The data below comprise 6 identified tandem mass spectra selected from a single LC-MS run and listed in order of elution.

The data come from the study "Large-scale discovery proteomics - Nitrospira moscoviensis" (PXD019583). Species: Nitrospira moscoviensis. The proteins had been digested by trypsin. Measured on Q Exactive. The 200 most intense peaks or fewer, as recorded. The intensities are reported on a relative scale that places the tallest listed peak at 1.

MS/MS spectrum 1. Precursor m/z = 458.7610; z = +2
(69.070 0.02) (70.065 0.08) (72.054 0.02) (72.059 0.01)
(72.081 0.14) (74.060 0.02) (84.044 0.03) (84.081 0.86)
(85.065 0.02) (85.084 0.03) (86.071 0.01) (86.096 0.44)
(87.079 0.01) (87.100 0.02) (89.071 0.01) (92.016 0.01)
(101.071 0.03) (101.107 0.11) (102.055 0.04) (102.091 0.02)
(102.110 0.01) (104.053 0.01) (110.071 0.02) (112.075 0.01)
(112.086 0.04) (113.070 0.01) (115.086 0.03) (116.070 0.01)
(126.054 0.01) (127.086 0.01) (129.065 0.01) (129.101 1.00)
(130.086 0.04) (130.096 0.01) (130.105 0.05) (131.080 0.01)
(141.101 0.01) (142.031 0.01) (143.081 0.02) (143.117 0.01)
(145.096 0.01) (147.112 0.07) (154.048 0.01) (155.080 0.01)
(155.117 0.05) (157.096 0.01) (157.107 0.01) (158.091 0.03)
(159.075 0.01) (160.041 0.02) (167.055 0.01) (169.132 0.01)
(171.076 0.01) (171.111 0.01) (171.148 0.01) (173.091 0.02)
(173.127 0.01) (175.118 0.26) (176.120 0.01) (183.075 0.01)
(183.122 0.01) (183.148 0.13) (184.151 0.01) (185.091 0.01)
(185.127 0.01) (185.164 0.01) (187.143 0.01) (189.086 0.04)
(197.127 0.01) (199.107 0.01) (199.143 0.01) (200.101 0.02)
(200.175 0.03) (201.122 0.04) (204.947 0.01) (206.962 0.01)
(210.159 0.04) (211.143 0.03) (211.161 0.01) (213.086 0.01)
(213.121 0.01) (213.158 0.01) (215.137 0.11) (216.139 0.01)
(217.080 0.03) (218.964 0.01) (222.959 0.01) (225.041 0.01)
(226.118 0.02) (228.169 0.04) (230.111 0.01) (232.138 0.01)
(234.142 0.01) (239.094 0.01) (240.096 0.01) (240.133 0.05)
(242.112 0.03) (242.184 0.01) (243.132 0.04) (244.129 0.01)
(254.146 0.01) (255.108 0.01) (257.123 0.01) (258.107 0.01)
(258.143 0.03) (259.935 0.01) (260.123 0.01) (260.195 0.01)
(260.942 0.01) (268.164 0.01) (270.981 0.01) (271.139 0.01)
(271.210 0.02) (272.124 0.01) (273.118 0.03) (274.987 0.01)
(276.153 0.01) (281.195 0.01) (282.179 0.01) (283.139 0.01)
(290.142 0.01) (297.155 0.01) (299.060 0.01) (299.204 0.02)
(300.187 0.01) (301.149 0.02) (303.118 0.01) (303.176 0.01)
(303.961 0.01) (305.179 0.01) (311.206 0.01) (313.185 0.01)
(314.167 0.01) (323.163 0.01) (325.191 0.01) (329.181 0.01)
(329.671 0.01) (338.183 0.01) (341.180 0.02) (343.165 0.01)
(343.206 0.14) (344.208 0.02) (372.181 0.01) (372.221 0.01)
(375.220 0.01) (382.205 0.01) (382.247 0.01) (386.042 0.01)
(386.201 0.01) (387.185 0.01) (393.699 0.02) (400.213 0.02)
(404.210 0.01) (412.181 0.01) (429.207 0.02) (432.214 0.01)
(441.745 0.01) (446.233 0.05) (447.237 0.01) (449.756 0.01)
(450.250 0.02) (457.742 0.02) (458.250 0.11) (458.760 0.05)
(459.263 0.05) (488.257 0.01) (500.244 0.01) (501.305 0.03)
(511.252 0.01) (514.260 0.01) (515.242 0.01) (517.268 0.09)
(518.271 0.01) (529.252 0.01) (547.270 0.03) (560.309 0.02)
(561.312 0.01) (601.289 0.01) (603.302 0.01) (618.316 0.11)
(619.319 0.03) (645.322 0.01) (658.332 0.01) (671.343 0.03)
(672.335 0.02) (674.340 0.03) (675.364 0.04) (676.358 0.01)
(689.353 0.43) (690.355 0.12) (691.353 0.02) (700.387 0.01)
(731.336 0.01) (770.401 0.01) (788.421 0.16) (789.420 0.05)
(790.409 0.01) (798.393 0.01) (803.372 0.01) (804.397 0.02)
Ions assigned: imm. V (72.081); imm. T (74.060); imm. K-NH3 (84.081); imm. K-NH3 isotope (85.084); a1 (101.107); a1 isotope (102.110); imm. R-NH3 (112.086); y1-H2O (157.107); y1-NH3 (158.091); y1 (175.118); y1 isotope (176.120); a2 (200.175); b2-H2O (210.159); b2-NH3 (211.143); b2-H2O isotope (211.161); int(ATA-H2O) (226.118); b2 (228.169); int(TAG) (230.111); int(ATA) (244.129); a3 (271.210); int(GVD) (272.124); y2-NH3 (273.118); b3-H2O (281.195); b3-NH3 (282.179); y2 (290.142); b3 (299.204); y6-NH3^2 (301.149); int(TAGV) (329.181); y3-NH3 (372.181); y8-NH3^2 (386.201); y4-NH3 (429.207); y4 (446.233); y4 isotope (447.237); precursor-H2O^2 (449.756); precursor-NH3^2 (450.250); precursor^2 (458.760); y5-NH3 (500.244); y5 (517.268); y5 isotope (518.271); y6-NH3 (601.289); y6 (618.316); y6 isotope (619.319); y7-H2O (671.343); y7 (689.353); y7 isotope (690.355); y7 2nd isotope (691.353); y8 (788.421); y8 isotope (789.420)
ID: KVATAGVDR
Confidence: firm, 99%
Modified residues: none; Bonds covered: 7 of 8; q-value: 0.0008

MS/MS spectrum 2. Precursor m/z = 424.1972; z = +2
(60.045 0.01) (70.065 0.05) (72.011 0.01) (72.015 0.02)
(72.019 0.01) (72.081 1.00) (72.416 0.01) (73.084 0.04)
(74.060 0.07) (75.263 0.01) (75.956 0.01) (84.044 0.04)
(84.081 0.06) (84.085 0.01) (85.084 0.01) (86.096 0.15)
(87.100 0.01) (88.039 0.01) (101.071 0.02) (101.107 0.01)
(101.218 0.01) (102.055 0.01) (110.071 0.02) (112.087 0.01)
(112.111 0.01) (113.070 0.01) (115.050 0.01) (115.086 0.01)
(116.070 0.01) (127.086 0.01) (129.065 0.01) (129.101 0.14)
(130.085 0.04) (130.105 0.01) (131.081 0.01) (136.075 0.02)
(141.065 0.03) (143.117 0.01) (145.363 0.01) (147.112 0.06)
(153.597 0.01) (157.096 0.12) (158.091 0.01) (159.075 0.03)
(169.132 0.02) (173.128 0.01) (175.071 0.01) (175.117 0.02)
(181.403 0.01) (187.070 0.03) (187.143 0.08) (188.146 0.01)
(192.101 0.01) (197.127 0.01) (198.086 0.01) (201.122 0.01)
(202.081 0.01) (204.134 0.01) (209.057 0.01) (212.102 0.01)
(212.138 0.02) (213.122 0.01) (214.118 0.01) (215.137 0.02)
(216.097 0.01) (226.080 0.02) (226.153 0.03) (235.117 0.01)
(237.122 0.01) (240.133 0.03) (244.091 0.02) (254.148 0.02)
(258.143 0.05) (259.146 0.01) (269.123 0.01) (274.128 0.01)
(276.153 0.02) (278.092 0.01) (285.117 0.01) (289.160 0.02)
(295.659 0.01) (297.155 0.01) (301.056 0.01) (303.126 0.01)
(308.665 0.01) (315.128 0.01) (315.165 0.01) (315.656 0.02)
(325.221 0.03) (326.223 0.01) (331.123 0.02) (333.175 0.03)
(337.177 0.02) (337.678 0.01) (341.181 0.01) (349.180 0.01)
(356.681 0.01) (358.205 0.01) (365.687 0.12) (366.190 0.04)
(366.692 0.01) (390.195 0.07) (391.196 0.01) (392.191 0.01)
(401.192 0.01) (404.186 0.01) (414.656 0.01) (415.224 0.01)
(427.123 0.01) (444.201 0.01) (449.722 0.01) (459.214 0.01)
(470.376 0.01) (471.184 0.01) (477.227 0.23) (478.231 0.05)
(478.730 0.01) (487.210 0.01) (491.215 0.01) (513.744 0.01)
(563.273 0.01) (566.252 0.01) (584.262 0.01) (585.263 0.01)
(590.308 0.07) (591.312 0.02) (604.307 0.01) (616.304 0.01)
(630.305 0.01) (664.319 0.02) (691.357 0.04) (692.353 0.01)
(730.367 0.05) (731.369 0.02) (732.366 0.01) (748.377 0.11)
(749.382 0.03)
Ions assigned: imm. S (60.045); imm. Q-NH3 (84.044); imm. L/I (86.096); imm. L/I isotope (87.100); imm. D (88.039); a1 (101.071); imm. R-NH3 (112.087); y1-NH3 (158.091); y1 (175.117); a2 (216.097); b2-H2O (226.080); b2 (244.091); y3 (289.160); y4 (404.186); b4 (444.201); y5 (491.215); y6 (604.307)
ID: QDLSDGGR
Confidence: good, 90%
Modified residues: none; Bonds covered: 5 of 7; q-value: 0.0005
Probable co-eluting peptide: ADGAGPHTVDSSR (3+), giving b2 (187.070); b4 (315.128); y3 (349.180); y5 (563.273); y6 (664.319)

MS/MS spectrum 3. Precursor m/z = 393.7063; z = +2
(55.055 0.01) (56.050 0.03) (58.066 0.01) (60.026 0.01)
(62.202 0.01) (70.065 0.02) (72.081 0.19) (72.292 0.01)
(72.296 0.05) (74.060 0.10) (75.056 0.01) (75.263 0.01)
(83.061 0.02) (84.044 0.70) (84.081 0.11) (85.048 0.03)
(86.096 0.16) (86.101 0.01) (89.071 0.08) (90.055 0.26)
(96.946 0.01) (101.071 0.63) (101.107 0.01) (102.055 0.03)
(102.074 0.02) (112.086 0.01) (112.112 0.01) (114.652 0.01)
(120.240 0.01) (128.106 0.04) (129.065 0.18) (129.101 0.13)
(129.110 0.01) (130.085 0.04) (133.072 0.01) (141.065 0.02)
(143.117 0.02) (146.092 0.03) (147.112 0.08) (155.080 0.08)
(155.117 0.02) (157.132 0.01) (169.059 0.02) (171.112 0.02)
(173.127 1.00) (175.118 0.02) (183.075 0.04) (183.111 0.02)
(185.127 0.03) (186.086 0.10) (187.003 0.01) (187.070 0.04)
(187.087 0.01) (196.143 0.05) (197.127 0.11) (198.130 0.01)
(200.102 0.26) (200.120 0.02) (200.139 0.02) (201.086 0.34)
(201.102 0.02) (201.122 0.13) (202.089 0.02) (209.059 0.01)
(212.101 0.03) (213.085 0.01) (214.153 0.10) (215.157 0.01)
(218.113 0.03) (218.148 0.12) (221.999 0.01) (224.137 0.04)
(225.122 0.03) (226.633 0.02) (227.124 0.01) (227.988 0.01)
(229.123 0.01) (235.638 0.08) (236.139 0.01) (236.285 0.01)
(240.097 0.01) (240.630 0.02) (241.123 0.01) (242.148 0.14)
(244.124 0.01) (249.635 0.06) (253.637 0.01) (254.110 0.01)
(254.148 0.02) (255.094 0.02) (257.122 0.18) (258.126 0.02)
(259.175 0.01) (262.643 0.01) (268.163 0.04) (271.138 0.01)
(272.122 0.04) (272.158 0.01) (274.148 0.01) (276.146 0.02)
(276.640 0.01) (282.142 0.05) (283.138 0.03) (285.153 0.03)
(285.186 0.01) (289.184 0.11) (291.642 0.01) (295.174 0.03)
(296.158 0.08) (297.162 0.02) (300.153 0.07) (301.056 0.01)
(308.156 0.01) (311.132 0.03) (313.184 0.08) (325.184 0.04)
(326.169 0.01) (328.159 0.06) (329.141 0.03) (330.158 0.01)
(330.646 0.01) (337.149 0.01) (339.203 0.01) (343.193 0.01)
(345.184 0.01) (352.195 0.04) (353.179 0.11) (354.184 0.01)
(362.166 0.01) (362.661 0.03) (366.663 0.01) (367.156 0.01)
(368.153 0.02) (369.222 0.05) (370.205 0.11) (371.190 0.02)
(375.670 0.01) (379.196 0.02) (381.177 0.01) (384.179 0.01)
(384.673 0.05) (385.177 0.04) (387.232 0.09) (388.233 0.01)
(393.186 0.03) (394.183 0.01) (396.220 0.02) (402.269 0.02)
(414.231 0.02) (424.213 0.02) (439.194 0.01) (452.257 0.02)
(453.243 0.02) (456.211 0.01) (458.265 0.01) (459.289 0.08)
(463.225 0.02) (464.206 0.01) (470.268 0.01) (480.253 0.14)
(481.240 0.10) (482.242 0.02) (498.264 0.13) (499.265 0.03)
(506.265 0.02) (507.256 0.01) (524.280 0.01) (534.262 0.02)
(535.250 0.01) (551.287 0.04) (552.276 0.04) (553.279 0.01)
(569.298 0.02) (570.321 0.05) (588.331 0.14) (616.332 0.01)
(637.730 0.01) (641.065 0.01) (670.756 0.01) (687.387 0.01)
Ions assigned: imm. Q-NH3 (84.044); imm. Q-NH3 isotope (85.048); imm. L/I (86.096); y1 (90.055); a1 (101.071); a1 isotope (102.074); y2-H2O (200.102); y2-NH3 (201.086); y2-NH3 isotope (202.089); a2 (214.153); a2 isotope (215.157); y2 (218.113); b2-H2O (224.137); b2-NH3 (225.122); b2 (242.148); int(AGQ) (257.122); int(AGQ) isotope (258.126); y3-H2O (271.138); y3-NH3 (272.122); a3 (285.186); b3-H2O (295.174); b3-NH3 (296.158); b3-NH3 isotope (297.162); b3 (313.184); int(QAQ) (328.159); b4-H2O (352.195); b4-NH3 (353.179); b4-NH3 isotope (354.184); b4 (370.205); a5 (470.268); b5-H2O (480.253); b5-NH3 (481.240); b5-NH3 isotope (482.242); b5 (498.264); b5 isotope (499.265); b6-H2O (551.287); b6-NH3 (552.276); b6-NH3 isotope (553.279); b6 (569.298)
ID: QLAGQAQA
Confidence: firm, 99%
Modified residues: none; Bonds covered: 6 of 7; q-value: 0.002

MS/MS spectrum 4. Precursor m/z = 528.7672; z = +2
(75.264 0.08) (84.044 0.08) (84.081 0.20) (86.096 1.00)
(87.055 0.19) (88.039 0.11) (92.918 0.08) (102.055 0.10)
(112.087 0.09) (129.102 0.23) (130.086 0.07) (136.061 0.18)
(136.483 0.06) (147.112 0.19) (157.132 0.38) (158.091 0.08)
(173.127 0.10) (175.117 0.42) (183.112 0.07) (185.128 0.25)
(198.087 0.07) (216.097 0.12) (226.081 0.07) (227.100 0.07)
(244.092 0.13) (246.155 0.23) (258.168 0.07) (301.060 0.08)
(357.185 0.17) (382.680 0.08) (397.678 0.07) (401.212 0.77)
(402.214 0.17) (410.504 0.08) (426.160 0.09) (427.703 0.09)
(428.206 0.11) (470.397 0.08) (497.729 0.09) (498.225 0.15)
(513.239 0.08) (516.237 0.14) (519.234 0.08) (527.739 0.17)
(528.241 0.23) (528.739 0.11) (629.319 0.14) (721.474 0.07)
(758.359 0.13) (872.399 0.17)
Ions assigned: imm. E-H2O (84.044); imm. L/I (86.096); imm. N (87.055); imm. D (88.039); imm. E (102.055); imm. R-NH3 (112.087); a2 (157.132); y1-NH3 (158.091); y1 (175.117); b2 (185.128); int(NE-CO) (216.097); int(NE-H2O) (226.081); int(PE) (227.100); int(NE) (244.092); y3 (401.212); y3 isotope (402.214); y7-H2O^2 (427.703); b4 (428.206); y4-H2O (498.225); y4 (516.237); y5 (629.319); y6 (758.359); y7 (872.399)
ID: LANELDPER
Confidence: firm, 99%
Modified residues: none; Bonds covered: 6 of 8; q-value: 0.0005

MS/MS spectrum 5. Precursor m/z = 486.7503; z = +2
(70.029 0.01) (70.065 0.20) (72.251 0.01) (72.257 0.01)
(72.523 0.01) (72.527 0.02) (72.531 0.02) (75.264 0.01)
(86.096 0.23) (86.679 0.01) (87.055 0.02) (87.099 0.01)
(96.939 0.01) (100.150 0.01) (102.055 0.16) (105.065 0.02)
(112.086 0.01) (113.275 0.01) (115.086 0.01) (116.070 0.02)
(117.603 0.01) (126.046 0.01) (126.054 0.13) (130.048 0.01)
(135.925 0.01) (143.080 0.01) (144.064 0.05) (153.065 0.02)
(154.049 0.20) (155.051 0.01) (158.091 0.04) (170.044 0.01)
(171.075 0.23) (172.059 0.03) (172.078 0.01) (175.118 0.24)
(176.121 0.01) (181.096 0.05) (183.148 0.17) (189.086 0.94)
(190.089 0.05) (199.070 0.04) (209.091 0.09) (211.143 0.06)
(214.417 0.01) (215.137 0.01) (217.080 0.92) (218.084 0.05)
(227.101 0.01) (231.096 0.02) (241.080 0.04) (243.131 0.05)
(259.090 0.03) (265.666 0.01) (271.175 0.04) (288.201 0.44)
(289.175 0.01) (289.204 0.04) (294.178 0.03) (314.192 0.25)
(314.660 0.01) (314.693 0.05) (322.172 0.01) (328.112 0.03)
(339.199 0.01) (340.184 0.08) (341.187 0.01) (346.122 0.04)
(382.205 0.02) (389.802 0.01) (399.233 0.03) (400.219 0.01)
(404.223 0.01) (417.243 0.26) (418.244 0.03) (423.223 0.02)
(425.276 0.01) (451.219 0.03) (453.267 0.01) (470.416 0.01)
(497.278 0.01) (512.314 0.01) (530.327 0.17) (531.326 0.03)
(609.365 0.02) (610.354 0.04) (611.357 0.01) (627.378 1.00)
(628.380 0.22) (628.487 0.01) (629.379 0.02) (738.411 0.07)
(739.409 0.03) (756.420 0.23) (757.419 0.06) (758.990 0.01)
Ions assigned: imm. P (70.065); imm. L/I (86.096); imm. L/I isotope (87.099); imm. E (102.055); imm. R-NH3 (112.086); y1-NH3 (158.091); y1 (175.118); y1 isotope (176.121); int(PI-CO) (183.148); a2 (189.086); a2 isotope (190.089); b2-H2O (199.070); int(EP-H2O) (209.091); int(PI) (211.143); int(IE-CO) (215.137); b2 (217.080); b2 isotope (218.084); int(EP) (227.101); int(EE-CO) (231.096); int(EE-H2O) (241.080); int(IE) (243.131); int(EE) (259.090); y4^2 (265.666); y2-NH3 (271.175); y2 (288.201); y2 isotope (289.204); y5^2 (314.192); y5^2 isotope (314.693); int(EPI-H2O) (322.172); b3-H2O (328.112); int(EPI) (340.184); int(EPI) isotope (341.187); b3 (346.122); y3-H2O (399.233); y3-NH3 (400.219); y3 (417.243); y3 isotope (418.244); int(PIEL) (453.267); y4-H2O (512.314); y4 (530.327); y4 isotope (531.326); y5-H2O (609.365); y5-NH3 (610.354); y5-NH3 isotope (611.357); y5 (627.378); y5 isotope (628.380); y5 2nd isotope (629.379); y6-H2O (738.411); y6-H2O isotope (739.409); y6 (756.420); y6 isotope (757.419)
ID: SEEPIELR
Confidence: firm, 99%
Modified residues: none; Bonds covered: 6 of 7; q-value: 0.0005

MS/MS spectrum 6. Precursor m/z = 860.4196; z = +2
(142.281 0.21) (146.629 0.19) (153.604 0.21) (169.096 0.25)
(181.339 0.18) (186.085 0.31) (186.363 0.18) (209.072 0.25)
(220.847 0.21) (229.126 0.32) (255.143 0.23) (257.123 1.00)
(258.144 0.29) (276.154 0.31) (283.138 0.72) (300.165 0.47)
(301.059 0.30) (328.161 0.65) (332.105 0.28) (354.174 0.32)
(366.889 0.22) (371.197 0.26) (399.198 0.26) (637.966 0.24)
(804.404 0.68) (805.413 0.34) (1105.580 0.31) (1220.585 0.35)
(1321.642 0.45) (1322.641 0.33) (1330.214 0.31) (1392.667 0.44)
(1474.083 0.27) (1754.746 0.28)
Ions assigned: int(AGG) (186.085); a4 (229.126); b4 (257.123); y2-H2O (258.144); y2 (276.154); a5 (300.165); b5 (328.161); b6 (399.198); y8 (804.404); y8 isotope (805.413); y11 (1105.580); y12 (1220.585); y13 (1321.642); y13 isotope (1322.641); y14 (1392.667)
ID: AAGGAATDTSLGSEAAIEK
Confidence: good, 90%
Modified residues: none; Bonds covered: 7 of 18; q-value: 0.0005